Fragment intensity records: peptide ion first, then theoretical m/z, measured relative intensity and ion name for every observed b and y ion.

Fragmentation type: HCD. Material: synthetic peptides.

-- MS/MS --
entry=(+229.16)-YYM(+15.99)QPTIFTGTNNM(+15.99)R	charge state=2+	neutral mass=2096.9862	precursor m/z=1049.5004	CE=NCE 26
	1395.669 11 "y12+"
	1390.691 5 "b9+"
	1289.644 12 "b8+"
	1267.610 50 "y11+"
	1170.557 4 "y10+"
	1142.575 28 "b7+"
	1069.510 12 "y9+"
	1029.491 13 "b6+"
	956.425 43 "y8+"
	853.387 9 "y14++"
	831.391 97 "b4+"
	809.357 24 "y7+"
	708.309 24 "y6+"
	703.332 49 "b3+"
	651.288 4 "y5+"
	556.297 62 "b2+"
	550.240 7 "y4+"
	436.197 8 "y3+"
	393.234 100 "b1+"
	322.154 4 "y2+"
	175.119 30 "y1+"

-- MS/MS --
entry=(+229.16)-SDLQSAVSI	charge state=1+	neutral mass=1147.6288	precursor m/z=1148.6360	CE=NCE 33
	1017.541 19 "b8+"
	930.509 71 "b7+"
	831.441 100 "b6+"
	760.404 61 "b5+"
	673.372 69 "b4+"
	545.313 33 "b3+"
	432.229 72 "b2+"
	317.202 11 "b1+"

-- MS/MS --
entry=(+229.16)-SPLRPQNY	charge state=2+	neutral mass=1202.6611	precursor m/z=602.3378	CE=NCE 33
	887.473 78 "y7+"
	683.440 23 "b4+"
	677.337 6 "y5+"
	527.339 20 "b3+"
	521.235 43 "y4+"
	511.801 50 "b7++"
	454.779 13 "b6++"
	424.183 3 "y3+"
	414.255 2 "b2+"
	390.750 3 "b5++"
	342.224 29 "b4++"
	317.202 100 "b1+"
	296.124 14 "y2+"
	182.081 6 "y1+"

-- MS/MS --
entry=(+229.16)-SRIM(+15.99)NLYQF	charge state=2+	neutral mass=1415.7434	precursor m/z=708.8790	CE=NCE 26
	1123.613 25 "b7+"
	960.550 10 "b6+"
	847.466 2 "b5+"
	733.423 3 "b4+"
	626.339 100 "b8++"
	586.387 3 "b3+"
	570.292 2 "y4+"
	562.310 30 "b7++"
	480.779 16 "b6++"
	473.303 3 "b2+"
	457.208 5 "y3+"
	424.237 5 "b5++"
	294.145 16 "y2+"
	166.086 4 "y1+"

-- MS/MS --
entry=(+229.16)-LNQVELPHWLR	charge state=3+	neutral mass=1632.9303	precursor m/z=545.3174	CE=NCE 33
	1049.589 3 "y8+"
	950.521 23 "y7+"
	926.551 17 "b6+"
	821.478 18 "y6+"
	813.467 60 "b5+"
	708.394 100 "y5+"
	684.424 24 "b4+"
	673.875 1 "b9++"
	611.341 20 "y4+"
	585.356 67 "b3+"
	580.835 4 "b8++"
	475.764 1 "y7++"
	474.282 15 "y3+"
	457.297 16 "b2+"
	411.243 6 "y6++"
	354.701 41 "y5++"
	343.254 5 "b1+"
	306.174 21 "y4++"
	288.203 4 "y2+"
	175.119 9 "y1+"

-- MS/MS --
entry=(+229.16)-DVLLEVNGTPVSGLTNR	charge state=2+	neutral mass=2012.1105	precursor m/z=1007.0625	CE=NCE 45
	1343.691 1 "y13+"
	1214.649 2 "y12+"
	1170.657 1 "b9+"
	1115.580 2 "y11+"
	1001.537 3 "y10+"
	898.545 3 "b6+"
	843.468 5 "y8+"
	799.476 14 "b5+"
	670.434 14 "b4+"
	647.347 3 "y6+"
	560.315 3 "y5+"
	557.350 36 "b3+"
	444.266 45 "b2+"
	390.210 3 "y3+"
	345.197 100 "b1+"
	289.162 3 "y2+"
	175.119 16 "y1+"

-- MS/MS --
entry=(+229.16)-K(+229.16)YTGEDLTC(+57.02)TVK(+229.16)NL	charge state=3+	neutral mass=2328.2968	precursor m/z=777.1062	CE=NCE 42
	1366.762 1 "b8+"
	1265.714 2 "b7+"
	1177.681 2 "y8+"
	1152.630 11 "b6+"
	1064.597 3 "y7+"
	1037.603 3 "b5+"
	963.549 4 "y6+"
	908.561 1 "b4+"
	814.424 1 "b10++"
	803.519 6 "y5+"
	763.900 1 "b9++"
	750.491 3 "b2+"
	702.471 8 "y4+"
	683.885 6 "b8++"
	633.361 9 "b7++"
	603.403 23 "y3+"
	587.428 14 "b1+"
	576.819 100 "b6++"
	519.305 15 "b5++"
	454.784 6 "b4++"
	426.273 9 "b3++"
	375.749 8 "b2++"
	294.218 12 "b1++"

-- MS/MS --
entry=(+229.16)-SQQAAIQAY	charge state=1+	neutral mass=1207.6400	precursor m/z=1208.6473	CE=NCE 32
	1027.573 13 "b8+"
	956.536 36 "b7+"
	828.478 51 "b6+"
	715.394 100 "b5+"
	644.357 56 "b4+"
	573.319 36 "b3+"
	445.261 15 "b2+"
	381.177 1 "y3+"
	317.202 7 "b1+"

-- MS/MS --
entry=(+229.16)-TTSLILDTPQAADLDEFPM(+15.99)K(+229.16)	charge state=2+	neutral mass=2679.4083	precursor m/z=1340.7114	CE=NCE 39
	1370.773 1 "b11+"
	1299.736 3 "b10+"
	1175.606 4 "y19++"
	1124.586 1 "y7+"
	1074.624 14 "b8+"
	1011.502 1 "y6+"
	973.577 58 "b7+"
	896.475 4 "y5+"
	858.550 22 "b6+"
	767.432 6 "y4+"
	745.466 71 "b5+"
	632.382 100 "b4+"
	620.364 38 "y3+"
	519.298 68 "b3+"
	432.266 24 "b2+"
	376.276 47 "y1+"
	331.218 27 "b1+"

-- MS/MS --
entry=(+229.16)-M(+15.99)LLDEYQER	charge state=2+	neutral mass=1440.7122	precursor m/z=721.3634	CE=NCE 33
	1267.608 2 "b8+"
	1138.565 3 "b7+"
	1065.521 15 "y8+"
	1010.507 5 "b6+"
	952.437 11 "y7+"
	847.443 13 "b5+"
	839.353 11 "y6+"
	724.326 86 "y5+"
	718.401 22 "b4+"
	603.374 9 "b3+"
	595.283 43 "y4+"
	490.290 10 "b2+"
	432.220 6 "y3+"
	377.206 26 "b1+"
	304.162 10 "y2+"
	175.119 100 "y1+"

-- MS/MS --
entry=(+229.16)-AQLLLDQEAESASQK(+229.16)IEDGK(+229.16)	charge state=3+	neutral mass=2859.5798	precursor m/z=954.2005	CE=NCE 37
	1340.726 8 "b10+"
	1214.652 7 "b18++"
	1103.584 10 "y16++"
	1047.042 13 "y15++"
	1036.075 15 "b15++"
	1011.604 8 "b7+"
	989.528 8 "y14++"
	925.499 8 "y13++"
	883.545 44 "b6+"
	860.978 7 "y12++"
	825.459 8 "y11++"
	790.451 13 "y5+"
	768.518 24 "b5+"
	760.938 23 "y10++"
	717.422 8 "y9++"
	681.903 11 "y8++"
	677.367 21 "y4+"
	655.434 55 "b4+"
	548.324 14 "y3+"
	542.350 49 "b3+"
	433.297 100 "y2+"
	429.266 44 "b2+"
	376.276 19 "y1+"
	301.207 28 "b1+"